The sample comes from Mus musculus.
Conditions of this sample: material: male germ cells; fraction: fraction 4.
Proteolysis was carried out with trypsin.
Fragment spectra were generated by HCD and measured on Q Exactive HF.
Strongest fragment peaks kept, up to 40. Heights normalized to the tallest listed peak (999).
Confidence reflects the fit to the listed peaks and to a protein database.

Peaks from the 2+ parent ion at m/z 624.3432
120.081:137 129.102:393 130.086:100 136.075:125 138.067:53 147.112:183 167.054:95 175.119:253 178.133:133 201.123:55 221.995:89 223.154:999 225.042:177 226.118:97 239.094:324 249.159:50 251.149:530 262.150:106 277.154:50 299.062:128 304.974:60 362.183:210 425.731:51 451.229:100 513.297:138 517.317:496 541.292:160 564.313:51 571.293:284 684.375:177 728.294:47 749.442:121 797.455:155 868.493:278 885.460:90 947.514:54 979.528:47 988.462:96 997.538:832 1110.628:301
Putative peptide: HIEALLGGPQGR
Assignment confidence: confident
Mods: none
Source protein: Cysteine--tRNA ligase, cytoplasmic (Cars1, Q9ER72)
Species: Mus musculus
Stretches of unproven order: G7-G11
Ion assignments: {"y1": 175.119, "a2": 223.154, "int PQ": 226.118, "b2": 251.149, "b3-H2O": 362.183, "b4": 451.229, "b5": 564.313, "y6": 571.293, "y7": 684.375, "y8": 797.455, "y9": 868.493, "y10-H2O": 979.528, "y10": 997.538, "y11": 1110.628}